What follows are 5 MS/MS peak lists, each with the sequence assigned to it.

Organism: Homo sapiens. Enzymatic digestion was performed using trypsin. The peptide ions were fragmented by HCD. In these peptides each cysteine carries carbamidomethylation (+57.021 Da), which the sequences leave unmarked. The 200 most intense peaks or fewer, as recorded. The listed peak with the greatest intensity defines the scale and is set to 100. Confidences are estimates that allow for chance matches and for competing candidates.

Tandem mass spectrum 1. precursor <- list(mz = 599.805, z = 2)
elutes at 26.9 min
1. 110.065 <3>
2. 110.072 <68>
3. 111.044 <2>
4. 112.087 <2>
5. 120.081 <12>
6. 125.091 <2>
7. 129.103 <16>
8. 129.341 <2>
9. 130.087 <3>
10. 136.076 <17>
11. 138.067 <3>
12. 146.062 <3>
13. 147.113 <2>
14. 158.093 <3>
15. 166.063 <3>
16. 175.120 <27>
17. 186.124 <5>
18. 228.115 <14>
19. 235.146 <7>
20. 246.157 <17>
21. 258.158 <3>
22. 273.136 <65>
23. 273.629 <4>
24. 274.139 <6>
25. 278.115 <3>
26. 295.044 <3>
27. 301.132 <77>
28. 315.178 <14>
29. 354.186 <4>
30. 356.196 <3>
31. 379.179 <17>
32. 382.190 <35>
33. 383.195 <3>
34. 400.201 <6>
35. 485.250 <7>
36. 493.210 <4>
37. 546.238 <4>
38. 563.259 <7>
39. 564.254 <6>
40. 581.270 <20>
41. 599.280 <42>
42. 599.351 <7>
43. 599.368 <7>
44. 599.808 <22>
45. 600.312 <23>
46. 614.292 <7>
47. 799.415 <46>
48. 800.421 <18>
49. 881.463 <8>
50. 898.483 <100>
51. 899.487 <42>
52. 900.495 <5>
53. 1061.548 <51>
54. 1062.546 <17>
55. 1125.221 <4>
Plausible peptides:
1. HYVGKEYFR 99%
Labelled peaks:
mz,ion
110.07,H immonium
112.09,R-17 immonium
120.08,F immonium
136.08,Y immonium
158.09,y1-17
175.12,y1
186.12,int GK
273.14,a2
274.14,a2 M+1
301.13,b2
382.19,b3-18
383.20,b3-18 M+1
400.20,b3
485.25,y3
599.81,p^2
600.31,p^2 M+1
614.29,y4
799.42,y6
800.42,y6 M+1
881.46,y7-17
898.48,y7
899.49,y7 M+1
900.50,y7 M+2
1061.55,y8
1062.55,y8 M+1

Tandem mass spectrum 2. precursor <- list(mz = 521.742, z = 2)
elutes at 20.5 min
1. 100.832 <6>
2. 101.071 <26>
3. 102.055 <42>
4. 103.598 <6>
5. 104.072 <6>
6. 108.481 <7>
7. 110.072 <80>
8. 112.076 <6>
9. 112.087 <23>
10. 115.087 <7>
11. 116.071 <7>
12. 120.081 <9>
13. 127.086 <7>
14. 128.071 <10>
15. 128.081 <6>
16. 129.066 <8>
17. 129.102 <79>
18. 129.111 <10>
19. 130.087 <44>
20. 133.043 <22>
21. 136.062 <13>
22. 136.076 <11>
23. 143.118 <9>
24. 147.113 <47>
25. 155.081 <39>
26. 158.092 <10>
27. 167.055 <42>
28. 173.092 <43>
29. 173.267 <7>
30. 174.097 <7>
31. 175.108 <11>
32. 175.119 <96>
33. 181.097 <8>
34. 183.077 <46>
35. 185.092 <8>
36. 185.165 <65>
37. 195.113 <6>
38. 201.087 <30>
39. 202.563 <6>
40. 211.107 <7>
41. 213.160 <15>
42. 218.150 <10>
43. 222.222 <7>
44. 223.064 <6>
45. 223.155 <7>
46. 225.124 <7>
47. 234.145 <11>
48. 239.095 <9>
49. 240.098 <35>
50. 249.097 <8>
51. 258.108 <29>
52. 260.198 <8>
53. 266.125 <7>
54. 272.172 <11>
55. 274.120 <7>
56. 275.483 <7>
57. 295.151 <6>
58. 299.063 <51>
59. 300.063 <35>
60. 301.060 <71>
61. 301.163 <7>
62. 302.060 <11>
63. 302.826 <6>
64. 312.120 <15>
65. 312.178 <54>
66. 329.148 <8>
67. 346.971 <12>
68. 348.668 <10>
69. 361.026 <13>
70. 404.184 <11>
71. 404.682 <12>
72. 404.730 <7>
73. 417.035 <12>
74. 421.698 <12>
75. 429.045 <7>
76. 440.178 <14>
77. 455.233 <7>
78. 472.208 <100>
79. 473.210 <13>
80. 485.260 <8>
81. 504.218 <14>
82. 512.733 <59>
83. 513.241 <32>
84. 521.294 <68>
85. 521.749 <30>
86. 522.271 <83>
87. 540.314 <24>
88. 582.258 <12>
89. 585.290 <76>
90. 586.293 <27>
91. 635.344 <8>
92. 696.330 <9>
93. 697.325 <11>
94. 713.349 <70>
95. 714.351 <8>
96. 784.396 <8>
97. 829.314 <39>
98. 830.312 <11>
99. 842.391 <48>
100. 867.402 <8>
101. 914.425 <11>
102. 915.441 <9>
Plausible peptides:
1. EAEQLCHR 99%
Labelled peaks:
mz,ion
101.07,Q immonium
102.06,a1
110.07,H immonium
112.09,R-17 immonium
133.04,C(cam) immonium
158.09,y1-17
173.09,a2
174.10,a2 M+1
175.12,y1
183.08,b2-18
201.09,b2
240.10,int EQ-18
258.11,int EQ
274.12,int LC
295.15,y2-17
312.12,b3-18
312.18,y2
329.15,int AEQ
348.67,y5-17^2
421.70,y6^2
440.18,b4-18
472.21,y3
473.21,y3 M+1
512.73,p-18^2
585.29,y4
586.29,y4 M+1
696.33,y5-17
713.35,y5
714.35,y5 M+1
842.39,y6

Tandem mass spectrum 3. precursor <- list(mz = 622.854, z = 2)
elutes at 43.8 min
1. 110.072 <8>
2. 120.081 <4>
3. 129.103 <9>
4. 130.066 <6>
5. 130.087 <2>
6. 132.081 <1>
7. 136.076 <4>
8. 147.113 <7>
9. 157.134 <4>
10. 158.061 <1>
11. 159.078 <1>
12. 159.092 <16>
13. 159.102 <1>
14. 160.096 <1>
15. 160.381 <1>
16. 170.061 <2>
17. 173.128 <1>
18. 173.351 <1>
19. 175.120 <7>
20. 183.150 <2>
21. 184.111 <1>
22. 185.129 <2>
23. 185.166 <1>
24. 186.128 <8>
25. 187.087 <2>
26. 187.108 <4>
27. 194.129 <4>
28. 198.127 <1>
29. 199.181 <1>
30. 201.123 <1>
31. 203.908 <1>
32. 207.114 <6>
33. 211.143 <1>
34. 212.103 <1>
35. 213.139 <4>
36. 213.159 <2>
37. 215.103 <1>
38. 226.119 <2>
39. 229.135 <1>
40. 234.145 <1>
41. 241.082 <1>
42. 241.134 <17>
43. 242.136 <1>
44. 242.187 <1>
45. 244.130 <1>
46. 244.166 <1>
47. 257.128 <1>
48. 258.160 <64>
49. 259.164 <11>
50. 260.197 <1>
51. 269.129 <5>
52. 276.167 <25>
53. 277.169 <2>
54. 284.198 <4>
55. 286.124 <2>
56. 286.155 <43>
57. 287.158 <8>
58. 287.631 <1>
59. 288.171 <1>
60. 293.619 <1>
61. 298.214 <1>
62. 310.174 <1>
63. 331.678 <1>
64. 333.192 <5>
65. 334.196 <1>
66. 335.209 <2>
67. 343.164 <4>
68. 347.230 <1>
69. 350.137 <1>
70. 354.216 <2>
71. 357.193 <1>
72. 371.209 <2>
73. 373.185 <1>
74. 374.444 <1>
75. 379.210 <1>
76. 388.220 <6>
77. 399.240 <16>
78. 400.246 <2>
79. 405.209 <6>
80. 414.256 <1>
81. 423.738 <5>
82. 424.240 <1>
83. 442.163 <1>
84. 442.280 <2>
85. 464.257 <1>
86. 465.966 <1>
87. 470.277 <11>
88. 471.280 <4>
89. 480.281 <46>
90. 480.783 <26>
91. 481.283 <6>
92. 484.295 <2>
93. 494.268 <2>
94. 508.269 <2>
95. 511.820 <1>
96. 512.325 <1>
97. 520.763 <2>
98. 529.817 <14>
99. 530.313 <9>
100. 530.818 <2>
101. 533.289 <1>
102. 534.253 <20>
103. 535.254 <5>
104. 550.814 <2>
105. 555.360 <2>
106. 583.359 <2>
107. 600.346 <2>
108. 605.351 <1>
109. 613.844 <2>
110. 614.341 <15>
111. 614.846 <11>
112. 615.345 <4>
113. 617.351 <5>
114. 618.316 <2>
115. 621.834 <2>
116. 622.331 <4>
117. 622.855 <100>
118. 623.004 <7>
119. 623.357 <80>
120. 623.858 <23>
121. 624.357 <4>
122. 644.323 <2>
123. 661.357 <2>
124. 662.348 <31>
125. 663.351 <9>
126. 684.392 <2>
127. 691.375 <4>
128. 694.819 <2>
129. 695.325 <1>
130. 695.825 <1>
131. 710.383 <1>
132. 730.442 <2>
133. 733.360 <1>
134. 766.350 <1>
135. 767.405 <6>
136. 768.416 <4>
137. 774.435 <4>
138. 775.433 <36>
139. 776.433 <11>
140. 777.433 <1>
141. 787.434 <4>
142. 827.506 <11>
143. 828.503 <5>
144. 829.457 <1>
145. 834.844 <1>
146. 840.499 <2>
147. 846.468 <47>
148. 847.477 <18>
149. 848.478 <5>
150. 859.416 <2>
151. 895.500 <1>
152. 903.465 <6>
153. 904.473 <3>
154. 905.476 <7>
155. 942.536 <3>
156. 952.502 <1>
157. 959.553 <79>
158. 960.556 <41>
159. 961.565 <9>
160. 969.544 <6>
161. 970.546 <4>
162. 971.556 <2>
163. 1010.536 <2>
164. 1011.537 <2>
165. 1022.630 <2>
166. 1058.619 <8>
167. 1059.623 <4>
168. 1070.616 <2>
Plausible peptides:
1. WVLALKEETR 99%
Labelled peaks:
mz,ion
157.13,int LA-28
159.09,W immonium
160.10,W immonium M+1
175.12,y1
185.13,int LA
185.17,int VL-28
213.16,int VL
242.19,int LK
258.16,a2
259.16,a2 M+1
276.17,y2
277.17,y2 M+1
284.20,int VLA
286.16,b2
287.16,b2 M+1
298.21,int LAL
331.68,y5^2
347.23,b6-18^2
388.22,y6^2
399.24,b3
400.25,b3 M+1
405.21,y3
423.74,y7^2
424.24,y7^2 M+1
442.28,a4
470.28,b4
471.28,b4 M+1
480.28,y8^2
480.78,y8^2 M+1
481.28,y8^2 M+2
529.82,y9^2
530.31,y9^2 M+1
530.82,y9^2 M+2
534.25,y4
535.25,y4 M+1
583.36,b5
613.84,p-18^2
614.34,p-17^2
614.85,p-17^2 M+1
615.35,p-17^2 M+2
622.86,p^2
623.36,p^2 M+1
623.86,p^2 M+2
624.36,p^2 M+3
662.35,y5
663.35,y5 M+1
775.43,y6
776.43,y6 M+1
777.43,y6 M+2
840.50,b7
846.47,y7
847.48,y7 M+1
848.48,y7 M+2
942.54,y8-17
959.55,y8
960.56,y8 M+1
961.57,y8 M+2
969.54,b8
970.55,b8 M+1
971.56,b8 M+2
1058.62,y9
1059.62,y9 M+1

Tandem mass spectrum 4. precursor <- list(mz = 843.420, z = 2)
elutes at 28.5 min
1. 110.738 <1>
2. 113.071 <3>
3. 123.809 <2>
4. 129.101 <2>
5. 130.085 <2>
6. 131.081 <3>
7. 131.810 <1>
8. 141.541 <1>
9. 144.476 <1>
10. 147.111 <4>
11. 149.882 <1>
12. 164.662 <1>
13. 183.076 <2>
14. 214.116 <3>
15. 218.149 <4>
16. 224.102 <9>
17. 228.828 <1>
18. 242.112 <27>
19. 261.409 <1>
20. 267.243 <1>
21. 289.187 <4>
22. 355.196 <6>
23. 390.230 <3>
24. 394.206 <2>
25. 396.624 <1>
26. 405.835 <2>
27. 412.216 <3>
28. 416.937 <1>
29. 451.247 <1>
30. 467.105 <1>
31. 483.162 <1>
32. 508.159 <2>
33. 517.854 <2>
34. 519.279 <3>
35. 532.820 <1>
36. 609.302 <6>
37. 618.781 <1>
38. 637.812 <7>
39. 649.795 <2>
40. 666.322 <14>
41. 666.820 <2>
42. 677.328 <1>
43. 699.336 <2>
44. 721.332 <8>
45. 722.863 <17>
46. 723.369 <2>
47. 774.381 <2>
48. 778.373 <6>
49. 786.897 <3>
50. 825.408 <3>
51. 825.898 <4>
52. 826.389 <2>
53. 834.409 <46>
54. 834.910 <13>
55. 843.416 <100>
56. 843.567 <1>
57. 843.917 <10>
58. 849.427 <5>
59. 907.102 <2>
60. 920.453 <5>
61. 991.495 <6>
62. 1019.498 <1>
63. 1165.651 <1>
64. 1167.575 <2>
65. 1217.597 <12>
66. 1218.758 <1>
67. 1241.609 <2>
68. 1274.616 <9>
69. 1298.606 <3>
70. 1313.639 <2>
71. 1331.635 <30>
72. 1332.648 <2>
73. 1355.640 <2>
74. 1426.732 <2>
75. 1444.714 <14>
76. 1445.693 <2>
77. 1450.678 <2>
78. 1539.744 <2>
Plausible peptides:
1. [Acetyl]-AQLGGPEAAKSDETAAK 99%
Labelled peaks:
mz,ion
129.10,y1-18
130.09,y1-17
147.11,y1
214.12,a2
218.15,y2
224.10,b2-18
242.11,b2
289.19,y3
355.20,b3
390.23,y4
394.21,b4-18
412.22,b4
519.28,y5
609.30,y12^2
637.81,y13^2
666.32,y14^2
666.82,y14^2 M+1
677.33,b7-18
699.34,b14^2
721.33,y7
722.86,y15^2
723.37,y15^2 M+1
778.37,y16-17^2
786.90,y16^2
834.41,p-18^2
834.91,p-18^2 M+1
843.42,p^2
843.92,p^2 M+1
849.43,y8
920.45,y9
991.50,y10
1167.58,b12
1217.60,y12
1274.62,y13
1313.64,y14-18
1331.64,y14
1332.65,y14 M+1
1444.71,y15
1450.68,b15-18

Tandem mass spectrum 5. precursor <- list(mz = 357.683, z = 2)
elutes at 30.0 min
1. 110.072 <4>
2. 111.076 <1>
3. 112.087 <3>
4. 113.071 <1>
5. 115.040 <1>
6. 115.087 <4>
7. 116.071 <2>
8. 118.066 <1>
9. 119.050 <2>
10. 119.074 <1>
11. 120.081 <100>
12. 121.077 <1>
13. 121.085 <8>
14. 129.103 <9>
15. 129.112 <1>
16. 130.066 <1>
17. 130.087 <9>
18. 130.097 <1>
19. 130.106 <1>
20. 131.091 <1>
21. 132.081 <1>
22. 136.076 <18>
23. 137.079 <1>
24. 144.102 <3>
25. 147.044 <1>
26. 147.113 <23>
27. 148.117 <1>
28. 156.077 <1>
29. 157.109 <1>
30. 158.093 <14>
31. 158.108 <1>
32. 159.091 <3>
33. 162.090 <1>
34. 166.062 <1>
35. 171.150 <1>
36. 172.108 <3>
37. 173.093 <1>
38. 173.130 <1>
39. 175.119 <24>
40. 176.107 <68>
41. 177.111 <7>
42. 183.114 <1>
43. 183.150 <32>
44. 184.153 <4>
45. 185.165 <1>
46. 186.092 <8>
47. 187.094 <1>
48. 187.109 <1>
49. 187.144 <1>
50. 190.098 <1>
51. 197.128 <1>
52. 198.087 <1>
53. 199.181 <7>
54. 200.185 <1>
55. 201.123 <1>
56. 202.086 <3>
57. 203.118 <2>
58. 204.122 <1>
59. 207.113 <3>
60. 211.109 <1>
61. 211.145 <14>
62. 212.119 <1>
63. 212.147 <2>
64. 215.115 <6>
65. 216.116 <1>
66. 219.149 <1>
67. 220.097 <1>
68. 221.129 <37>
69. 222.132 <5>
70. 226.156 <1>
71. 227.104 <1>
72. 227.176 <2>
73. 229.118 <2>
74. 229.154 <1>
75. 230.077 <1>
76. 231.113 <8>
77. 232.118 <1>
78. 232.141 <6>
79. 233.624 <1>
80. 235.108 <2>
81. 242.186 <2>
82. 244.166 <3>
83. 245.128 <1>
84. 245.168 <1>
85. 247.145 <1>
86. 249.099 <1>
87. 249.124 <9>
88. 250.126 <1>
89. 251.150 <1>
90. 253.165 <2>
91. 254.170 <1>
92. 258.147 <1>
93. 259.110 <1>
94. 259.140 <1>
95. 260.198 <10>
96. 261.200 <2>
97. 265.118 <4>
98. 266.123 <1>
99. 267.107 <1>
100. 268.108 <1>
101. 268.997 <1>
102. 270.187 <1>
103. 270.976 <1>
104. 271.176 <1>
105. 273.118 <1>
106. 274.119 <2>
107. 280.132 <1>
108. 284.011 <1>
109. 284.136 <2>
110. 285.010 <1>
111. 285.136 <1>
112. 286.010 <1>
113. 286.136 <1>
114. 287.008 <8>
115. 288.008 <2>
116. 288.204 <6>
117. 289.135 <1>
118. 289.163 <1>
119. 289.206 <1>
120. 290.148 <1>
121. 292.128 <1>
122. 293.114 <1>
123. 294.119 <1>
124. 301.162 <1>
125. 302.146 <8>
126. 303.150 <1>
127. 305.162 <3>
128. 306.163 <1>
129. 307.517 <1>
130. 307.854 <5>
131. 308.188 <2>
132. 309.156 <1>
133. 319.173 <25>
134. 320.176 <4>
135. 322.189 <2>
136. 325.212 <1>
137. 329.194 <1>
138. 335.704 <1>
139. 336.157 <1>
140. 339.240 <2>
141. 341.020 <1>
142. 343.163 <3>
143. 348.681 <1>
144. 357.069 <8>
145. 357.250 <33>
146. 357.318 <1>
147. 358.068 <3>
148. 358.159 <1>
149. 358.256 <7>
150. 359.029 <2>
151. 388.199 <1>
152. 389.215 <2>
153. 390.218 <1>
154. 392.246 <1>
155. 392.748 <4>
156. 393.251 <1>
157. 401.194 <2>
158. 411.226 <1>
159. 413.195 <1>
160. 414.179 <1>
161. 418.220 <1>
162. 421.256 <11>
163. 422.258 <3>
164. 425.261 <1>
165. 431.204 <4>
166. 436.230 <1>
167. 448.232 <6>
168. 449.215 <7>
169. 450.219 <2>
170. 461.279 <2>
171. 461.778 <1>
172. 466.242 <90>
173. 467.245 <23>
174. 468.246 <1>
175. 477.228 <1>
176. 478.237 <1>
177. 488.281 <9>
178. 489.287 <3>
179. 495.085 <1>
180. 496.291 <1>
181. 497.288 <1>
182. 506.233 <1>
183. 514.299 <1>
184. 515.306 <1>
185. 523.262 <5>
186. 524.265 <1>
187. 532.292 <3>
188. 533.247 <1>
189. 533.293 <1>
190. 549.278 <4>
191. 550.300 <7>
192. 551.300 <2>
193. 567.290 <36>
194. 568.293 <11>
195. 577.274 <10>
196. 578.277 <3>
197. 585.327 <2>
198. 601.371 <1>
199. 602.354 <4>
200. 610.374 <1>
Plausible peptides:
1. FTFSGR 99%
Labelled peaks:
mz,ion
112.09,R-17 immonium
120.08,F immonium
121.09,F immonium M+1
129.11,R immonium
157.11,y1-18
158.09,y1-17
175.12,y1
207.11,int FS-28
215.12,y2-17
216.12,y2-17 M+1
221.13,a2
222.13,a2 M+1
231.11,b2-18
232.12,b2-18 M+1
232.14,y2
233.62,y4^2
235.11,int FS
249.12,b2
250.13,b2 M+1
274.12,int FSG-18
292.13,int FSG
301.16,y3-18
302.15,y3-17
303.15,y3-17 M+1
319.17,y3
320.18,y3 M+1
336.16,int TFS
348.68,p-18^2
448.23,y4-18
449.22,y4-17
450.22,y4-17 M+1
466.24,y4
467.25,y4 M+1
468.25,y4 M+2
549.28,y5-18
567.29,y5
568.29,y5 M+1